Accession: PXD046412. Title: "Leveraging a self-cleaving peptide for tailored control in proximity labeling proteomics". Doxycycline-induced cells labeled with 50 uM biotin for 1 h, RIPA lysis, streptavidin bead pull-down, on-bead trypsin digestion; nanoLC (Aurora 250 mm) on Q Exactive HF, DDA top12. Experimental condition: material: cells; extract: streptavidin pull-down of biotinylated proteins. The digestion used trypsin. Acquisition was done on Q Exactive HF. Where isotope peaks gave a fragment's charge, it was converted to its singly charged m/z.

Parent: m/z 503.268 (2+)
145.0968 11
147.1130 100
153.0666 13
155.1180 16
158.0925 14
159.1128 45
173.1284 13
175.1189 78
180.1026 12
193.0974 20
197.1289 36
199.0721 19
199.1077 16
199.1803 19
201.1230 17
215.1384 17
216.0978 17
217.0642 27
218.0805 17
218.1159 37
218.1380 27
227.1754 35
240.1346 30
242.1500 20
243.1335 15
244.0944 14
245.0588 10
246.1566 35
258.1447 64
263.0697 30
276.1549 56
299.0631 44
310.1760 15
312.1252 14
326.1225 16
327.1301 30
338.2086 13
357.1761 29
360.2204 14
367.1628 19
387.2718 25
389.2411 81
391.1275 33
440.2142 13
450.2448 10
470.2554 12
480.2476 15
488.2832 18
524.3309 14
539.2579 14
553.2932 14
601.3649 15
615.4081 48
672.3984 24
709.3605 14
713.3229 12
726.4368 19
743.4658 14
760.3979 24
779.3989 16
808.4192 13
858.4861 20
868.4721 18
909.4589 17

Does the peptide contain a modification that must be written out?
Yes, the peptide bears oxidation on M1.

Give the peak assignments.
  147.1130 y1
  276.1549 y2
  389.2411 y3
  615.4081 y5
  743.4658 y6
  858.4861 y7
  263.0697 b2
  391.1275 b3
  258.1447 y2-18
  726.4368 y6-17
  199.0721 b2-64
  245.0588 b2-18
  327.1301 b3-64
  440.2142 b4-64
  357.1761 internal DQL

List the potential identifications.
M[Oxidation]DQLLLEK (prob. 0.99)